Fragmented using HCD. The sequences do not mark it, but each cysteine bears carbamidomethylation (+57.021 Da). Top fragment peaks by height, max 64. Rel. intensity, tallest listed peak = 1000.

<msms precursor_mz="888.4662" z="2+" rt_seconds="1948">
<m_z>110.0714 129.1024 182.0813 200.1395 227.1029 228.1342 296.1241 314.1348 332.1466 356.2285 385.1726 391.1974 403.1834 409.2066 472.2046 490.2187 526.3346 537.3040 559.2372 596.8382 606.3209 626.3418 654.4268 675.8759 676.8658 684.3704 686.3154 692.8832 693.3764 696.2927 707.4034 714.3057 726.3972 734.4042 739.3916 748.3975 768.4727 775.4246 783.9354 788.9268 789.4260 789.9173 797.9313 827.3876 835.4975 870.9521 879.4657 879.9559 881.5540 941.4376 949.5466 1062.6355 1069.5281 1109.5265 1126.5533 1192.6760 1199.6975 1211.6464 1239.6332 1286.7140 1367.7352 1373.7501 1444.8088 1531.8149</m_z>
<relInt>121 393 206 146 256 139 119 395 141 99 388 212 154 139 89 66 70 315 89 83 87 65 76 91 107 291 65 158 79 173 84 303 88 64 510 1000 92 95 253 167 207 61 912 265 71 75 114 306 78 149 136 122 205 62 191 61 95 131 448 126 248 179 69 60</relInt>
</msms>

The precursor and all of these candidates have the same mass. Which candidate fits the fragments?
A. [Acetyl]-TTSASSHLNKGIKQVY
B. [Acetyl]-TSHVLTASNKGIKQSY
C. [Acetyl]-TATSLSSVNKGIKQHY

A, namely [Acetyl]-TTSASSHLNKGIKQVY. Ion matches (b and y): 25 for A, 3 for B and 4 for C.

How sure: 99%
Matched peaks: 182.0813 (y1); 409.2066 (y3); 537.3040 (y4); 707.4034 (y6); 835.4975 (y7); 949.5466 (y8); 1062.6355 (y9); 1199.6975 (y10); 1286.7140 (y11); 1373.7501 (y12); 1444.8088 (y13); 1531.8149 (y14); 332.1466 (b3); 403.1834 (b4); 490.2187 (b5); 714.3057 (b7); 827.3876 (b8); 941.4376 (b9); 1069.5281 (b10); 1126.5533 (b11); 1239.6332 (b12); 1367.7352 (b13); 684.3704 (b13 2+); 748.3975 (b14 2+); 797.9313 (b15 2+); 391.1974 (y3-H2O); 227.1029 (b2-H2O); 314.1348 (b3-H2O); 385.1726 (b4-H2O); 472.2046 (b5-H2O); 559.2372 (b6-H2O); 696.2927 (b7-H2O); 1109.5265 (b11-NH3); 739.3916 (b14-H2O 2+); 788.9268 (b15-H2O 2+); 789.4260 (b15-NH3 2+); 686.3154 (a7); 1211.6464 (a12); 879.4657 (prec-H2O 2+); 879.9559 (prec-NH3 2+); 200.1395 (int. LN-CO); 228.1342 (int. LN); 356.2285 (int. LNK); 110.0714 (imm(H))